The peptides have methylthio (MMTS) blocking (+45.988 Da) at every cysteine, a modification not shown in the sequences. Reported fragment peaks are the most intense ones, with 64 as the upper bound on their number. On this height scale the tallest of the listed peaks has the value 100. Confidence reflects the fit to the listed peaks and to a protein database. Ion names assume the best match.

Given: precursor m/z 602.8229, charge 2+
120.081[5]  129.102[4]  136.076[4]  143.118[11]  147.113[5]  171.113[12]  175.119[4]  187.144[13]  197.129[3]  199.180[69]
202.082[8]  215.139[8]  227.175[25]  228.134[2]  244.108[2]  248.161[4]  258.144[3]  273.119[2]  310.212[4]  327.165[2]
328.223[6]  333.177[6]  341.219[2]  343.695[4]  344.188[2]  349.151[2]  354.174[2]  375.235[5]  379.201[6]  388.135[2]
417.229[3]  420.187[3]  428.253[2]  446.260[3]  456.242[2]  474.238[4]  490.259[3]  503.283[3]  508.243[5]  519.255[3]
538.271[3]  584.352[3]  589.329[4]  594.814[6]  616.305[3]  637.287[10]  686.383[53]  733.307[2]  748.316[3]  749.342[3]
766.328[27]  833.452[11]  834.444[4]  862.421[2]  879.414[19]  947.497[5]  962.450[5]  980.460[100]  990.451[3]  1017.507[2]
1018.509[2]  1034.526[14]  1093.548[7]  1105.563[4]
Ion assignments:
- 175.119: y1 +R
- 375.235: y3 +LS
- 490.259: y4 +D
- 589.329: y5 +V
- 686.383: y6 +P
- 343.695: y6^2+
- 833.452: y7 +F
- 417.229: y7^2+
- 947.497: y8 +N
- 1034.526: y9 +S
- 1105.563: y10 +A
- 171.113: b2 +VA
- 258.144: b3 +S
- 519.255: b5 +NF
- 616.305: b6 +P
- 1017.507: y9-NH3
- 354.174: b4-H2O
- 143.118: a2
- 273.119: int ASN
- 349.151: int SNF
- 420.187: int ASNF
- 120.081: Imm-F
- 1018.509: y9-NH3 iso1
Suggested sequence: VASNFPVDLSR
Probability correct: 0.99
Other candidates: none
Error: +5.4 ppm
Matched intensity: 29%
Cleavages seen: 9 of 10
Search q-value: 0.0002
Protein: Apolipoprotein B-100 (Apob, Q7TMA5)
Organism: Rattus norvegicus
Observed mass: 1203.631 Da
Probably mixed in: LITLEEEMTK, charge 2, m/z 603.82; its peaks: y1 147.113, b2 227.175, y2 248.161, b3 328.223, y3 379.201, y4 508.243, y5 637.287, y6 766.328, y7 879.414, y8 980.460, y9 1093.548

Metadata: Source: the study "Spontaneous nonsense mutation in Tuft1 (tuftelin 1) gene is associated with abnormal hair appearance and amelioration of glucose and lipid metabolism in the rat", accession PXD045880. The sample comes from Rattus norvegicus. Digestion: trypsin. Fragmentation: HCD; instrument: Orbitrap Exploris 480.